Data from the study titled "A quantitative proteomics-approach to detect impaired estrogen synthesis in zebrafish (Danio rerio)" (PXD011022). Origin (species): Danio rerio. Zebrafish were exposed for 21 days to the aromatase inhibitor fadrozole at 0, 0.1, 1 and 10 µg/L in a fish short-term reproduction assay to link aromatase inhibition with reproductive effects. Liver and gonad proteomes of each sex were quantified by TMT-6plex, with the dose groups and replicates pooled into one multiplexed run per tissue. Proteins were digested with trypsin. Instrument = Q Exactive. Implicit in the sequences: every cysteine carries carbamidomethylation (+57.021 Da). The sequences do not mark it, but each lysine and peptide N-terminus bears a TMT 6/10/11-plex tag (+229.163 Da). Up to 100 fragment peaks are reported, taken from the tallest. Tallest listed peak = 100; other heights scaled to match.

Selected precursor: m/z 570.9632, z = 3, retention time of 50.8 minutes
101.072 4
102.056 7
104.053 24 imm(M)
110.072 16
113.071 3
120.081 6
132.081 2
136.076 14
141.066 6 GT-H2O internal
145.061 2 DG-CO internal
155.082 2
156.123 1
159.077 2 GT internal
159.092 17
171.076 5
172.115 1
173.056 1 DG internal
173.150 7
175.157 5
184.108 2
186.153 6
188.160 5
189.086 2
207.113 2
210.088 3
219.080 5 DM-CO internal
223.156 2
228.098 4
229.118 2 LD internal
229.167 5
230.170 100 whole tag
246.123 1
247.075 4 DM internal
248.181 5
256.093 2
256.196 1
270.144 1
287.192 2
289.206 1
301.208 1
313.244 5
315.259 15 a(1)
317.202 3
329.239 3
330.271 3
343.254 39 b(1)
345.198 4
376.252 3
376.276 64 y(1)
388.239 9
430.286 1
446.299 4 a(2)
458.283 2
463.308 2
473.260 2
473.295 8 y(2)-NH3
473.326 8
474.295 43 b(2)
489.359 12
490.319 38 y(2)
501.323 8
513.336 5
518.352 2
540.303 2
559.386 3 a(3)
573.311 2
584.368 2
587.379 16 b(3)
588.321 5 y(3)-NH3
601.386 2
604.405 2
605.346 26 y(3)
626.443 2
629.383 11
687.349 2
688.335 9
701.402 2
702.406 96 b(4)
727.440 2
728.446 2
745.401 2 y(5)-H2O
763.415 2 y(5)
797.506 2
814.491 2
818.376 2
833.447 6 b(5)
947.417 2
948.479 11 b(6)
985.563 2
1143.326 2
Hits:
1. LMLDMDGTDNK: near certain, 99%
Modified residues: only the fixed ones
Precursor error: -3.3 ppm
Protein match: phosphopyruvate hydratase (eno1a, Q6IQP5)
Residues the ladder does not order: G7-T8